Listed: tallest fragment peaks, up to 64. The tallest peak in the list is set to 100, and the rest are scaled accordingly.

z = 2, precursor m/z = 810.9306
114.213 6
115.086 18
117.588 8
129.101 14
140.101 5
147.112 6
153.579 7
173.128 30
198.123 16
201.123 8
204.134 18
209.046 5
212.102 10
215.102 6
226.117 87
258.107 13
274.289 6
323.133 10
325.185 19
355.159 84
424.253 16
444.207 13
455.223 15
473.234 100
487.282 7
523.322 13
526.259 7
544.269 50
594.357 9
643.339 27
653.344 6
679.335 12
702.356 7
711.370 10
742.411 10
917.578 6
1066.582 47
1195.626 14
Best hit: TVPQEPNLVVAPGDGK [99%]
Molecular formula: C71H117N19O24; Calculated monoisotopic mass: 1619.8519 Da; Error: -3.2 ppm; Explained intensity: 86%; Cleavages seen: 9 of 15; Source protein: Phosphatidylserine decarboxylase proenzyme (psd, A0A0K2G8J0); Residues: 57-72; Species: Nitrospira moscoviensis; Residues the ladder does not order: T1-V2, P3-Q4, P6-L8, P12-D14
Peak annotations: 473.234 y5, 226.117 int(PQ), 355.159 int(PQE), 544.269 y6, 1066.582 y11, 173.128 a2, 643.339 y7, 325.185 int(VPQ), 204.134 y2, 198.123 int(PQ-CO), 424.253 int(PNLV), 455.223 y5-H2O, 129.101 y1-H2O, 1195.626 y12, 523.322 int(PNLVV), 258.107 int(QE), 679.335 int(PQEPNL), 742.411 y8, 212.102 int(PN), 594.357 int(PNLVVA), 201.123 b2, 702.356 y14-NH3++, 526.259 y6-H2O, 147.112 y1, 653.344 y13-H2O++

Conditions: This sample is of Nitrospira moscoviensis origin. Recorded for this sample: run type: fraction series; strain: M-1; genome: NZ_CP011801.1; material: cells; medium: NOB mineral salts medium with nitrite; setting: membrane bioreactor, steady state; extract: soluble protein fraction, high pH reversed-phase fractionated; fraction: high pH fraction 3. Proteolysis: trypsin. Acquisition instrument: Q Exactive.